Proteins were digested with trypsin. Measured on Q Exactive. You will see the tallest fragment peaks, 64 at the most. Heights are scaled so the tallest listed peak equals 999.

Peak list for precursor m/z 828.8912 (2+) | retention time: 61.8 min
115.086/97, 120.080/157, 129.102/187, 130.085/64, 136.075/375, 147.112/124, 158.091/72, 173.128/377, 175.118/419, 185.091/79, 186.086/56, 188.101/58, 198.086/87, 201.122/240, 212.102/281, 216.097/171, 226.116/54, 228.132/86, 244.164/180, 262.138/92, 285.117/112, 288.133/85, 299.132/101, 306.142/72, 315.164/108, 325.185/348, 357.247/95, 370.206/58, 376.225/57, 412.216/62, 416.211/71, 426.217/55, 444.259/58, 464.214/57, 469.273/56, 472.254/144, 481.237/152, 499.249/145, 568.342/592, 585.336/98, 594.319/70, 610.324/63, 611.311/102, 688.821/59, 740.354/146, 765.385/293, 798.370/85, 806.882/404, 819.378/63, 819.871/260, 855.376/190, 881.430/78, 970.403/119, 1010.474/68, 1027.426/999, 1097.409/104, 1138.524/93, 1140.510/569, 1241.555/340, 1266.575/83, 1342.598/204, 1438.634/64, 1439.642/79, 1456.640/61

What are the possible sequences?
SLNTTLGDDEYTTAR, probability 0.99

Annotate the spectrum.
ion	m/z
y1	175.12
y5	611.31
y6	740.35
y7	855.38
y8	970.40
y9	1027.43
y10	1140.51
y11	1241.56
y12	1342.60
y13	1456.64
b2	201.12
b3	315.16
b4	416.21
y1-NH3	158.09
y13-H2O	1438.63
b5-H2O	499.25
a2	173.13
parent-H2O²⁺	819.87
int. NT-CO	188.10
int. NT-H2O	198.09
int. NT	216.10
int. LN	228.13
immonium Y	136.08
y13-H2O M+1	1439.64

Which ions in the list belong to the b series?
b2, b3 and b4.